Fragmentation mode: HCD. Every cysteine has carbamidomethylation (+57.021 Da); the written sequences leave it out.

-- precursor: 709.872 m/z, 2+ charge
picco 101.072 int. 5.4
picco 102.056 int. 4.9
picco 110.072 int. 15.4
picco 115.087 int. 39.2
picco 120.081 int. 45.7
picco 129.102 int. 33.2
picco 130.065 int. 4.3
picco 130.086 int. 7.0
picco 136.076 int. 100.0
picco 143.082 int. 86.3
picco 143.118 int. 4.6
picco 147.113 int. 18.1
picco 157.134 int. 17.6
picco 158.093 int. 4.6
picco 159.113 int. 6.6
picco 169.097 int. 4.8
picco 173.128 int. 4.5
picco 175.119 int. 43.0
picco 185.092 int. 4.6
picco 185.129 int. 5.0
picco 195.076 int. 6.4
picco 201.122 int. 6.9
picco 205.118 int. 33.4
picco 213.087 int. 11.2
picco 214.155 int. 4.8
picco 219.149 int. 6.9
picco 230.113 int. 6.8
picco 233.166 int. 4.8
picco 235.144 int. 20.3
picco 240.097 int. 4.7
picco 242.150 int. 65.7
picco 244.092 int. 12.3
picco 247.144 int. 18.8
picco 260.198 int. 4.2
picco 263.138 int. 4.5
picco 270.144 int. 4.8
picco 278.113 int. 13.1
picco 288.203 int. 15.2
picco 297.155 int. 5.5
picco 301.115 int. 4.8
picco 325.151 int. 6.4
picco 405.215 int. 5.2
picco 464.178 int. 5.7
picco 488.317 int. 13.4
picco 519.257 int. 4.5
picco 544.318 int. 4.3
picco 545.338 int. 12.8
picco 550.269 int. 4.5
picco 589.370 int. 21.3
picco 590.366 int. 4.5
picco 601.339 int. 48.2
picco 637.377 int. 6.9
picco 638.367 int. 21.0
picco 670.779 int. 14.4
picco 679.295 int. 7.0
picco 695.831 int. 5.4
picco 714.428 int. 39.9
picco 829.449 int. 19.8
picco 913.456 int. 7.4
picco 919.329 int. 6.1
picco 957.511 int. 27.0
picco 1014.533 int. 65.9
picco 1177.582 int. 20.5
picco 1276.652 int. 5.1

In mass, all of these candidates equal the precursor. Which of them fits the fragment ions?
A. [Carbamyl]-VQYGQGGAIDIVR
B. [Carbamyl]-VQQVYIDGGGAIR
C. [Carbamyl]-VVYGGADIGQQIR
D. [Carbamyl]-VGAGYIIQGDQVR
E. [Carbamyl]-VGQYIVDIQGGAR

Choice C ([Carbamyl]-VVYGGADIGQQIR).

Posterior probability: 99%
Interpreted peaks:
101.072 immonium Q
115.087 a(1)
136.076 immonium Y
143.082 b(1)
158.093 y(1)-NH3
175.119 y(1)
214.155 a(2)
235.144 int(VY-CO)
242.150 b(2)
244.092 int(GAD)
263.138 int(VY)
278.113 int(YGG)
288.203 y(2)
301.115 int(GGAD)
405.215 b(3)
519.257 b(5)
544.318 y(4)
601.339 y(5)
714.428 y(6)
829.449 y(7)
957.511 y(9)
1014.533 y(10)
1177.582 y(11)
1276.652 y(12)